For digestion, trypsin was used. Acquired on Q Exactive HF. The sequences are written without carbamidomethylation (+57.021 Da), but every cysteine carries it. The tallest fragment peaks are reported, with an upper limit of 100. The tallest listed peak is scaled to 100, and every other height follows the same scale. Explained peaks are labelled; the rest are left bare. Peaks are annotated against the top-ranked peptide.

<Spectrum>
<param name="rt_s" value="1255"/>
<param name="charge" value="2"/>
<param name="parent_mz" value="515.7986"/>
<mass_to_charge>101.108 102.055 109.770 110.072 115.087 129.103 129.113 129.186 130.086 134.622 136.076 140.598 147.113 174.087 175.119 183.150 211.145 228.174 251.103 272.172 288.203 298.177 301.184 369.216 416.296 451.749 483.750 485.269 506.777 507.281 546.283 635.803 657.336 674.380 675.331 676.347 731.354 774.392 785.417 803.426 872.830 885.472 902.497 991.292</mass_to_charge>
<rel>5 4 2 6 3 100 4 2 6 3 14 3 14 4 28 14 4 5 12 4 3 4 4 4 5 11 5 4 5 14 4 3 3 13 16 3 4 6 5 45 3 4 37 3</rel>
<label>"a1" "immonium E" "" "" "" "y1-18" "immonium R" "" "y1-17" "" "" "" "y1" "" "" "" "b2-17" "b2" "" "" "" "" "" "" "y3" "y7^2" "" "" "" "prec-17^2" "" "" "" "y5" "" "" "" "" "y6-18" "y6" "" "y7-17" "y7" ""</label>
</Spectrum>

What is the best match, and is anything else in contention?
KVEEELRK, probability 98%

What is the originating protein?
General transcription factor 3C polypeptide 5 (GTF3C5, Q9Y5Q8), residues 249 to 256.

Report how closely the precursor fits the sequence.
Calculated m/z 515.7982 implies an error of +0.8 ppm.

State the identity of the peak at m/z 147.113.
For m/z 147.113, the assignment is y1: the last residue (K), charge 1+.

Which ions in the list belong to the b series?
b2.